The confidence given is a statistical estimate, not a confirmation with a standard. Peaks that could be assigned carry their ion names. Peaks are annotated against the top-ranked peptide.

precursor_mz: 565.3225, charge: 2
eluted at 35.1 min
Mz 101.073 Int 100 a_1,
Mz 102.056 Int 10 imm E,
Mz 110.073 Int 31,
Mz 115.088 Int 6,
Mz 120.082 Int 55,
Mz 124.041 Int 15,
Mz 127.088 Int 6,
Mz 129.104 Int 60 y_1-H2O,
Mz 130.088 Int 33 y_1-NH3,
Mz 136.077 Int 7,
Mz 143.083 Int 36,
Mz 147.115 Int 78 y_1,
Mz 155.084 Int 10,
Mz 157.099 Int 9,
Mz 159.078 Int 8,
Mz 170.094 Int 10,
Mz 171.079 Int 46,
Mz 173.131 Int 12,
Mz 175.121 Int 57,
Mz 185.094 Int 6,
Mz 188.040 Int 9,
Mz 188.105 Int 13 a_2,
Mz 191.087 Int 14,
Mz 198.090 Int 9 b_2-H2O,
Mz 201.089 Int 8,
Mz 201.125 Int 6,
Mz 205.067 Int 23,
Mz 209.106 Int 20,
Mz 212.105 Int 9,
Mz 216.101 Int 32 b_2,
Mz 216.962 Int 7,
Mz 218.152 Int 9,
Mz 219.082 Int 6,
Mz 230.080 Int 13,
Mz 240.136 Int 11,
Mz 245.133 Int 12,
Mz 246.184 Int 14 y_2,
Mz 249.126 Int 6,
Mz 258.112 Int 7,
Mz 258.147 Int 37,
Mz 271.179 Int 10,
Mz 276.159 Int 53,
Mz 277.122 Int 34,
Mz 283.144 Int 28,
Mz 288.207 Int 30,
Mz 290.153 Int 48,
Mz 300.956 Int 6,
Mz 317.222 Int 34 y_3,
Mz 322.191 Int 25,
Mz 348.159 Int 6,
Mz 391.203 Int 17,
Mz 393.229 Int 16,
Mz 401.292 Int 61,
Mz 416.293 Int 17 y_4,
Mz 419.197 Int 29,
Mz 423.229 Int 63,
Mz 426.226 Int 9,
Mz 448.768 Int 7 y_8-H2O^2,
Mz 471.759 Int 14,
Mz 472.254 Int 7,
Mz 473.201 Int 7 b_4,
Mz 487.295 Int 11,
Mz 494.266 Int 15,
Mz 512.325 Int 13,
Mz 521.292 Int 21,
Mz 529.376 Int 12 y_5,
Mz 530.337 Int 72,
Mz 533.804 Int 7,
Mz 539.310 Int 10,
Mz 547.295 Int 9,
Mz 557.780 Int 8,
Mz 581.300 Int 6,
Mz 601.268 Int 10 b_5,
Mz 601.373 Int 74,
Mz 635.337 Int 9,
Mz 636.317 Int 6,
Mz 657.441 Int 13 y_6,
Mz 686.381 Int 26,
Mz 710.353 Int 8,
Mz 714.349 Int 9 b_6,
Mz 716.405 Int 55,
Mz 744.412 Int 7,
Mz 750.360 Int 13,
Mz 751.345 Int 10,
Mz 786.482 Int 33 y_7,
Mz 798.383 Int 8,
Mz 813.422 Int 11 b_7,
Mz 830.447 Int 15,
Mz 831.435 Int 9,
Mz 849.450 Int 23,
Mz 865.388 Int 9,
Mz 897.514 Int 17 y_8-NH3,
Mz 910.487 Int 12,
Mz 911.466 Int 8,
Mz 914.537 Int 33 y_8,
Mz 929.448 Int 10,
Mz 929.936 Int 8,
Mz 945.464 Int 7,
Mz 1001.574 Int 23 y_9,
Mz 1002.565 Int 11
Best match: [+57.0215]-ASQEQLVAVK
Probability: 0.80

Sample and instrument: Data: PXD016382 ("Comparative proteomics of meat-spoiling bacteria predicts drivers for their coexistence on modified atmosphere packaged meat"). Recorded for this sample: material: bacterial cells; medium: meat simulation medium; time: exponential growth phase. Enzymatic digestion was performed using trypsin. Instrument: Q Exactive HF-X, HCD.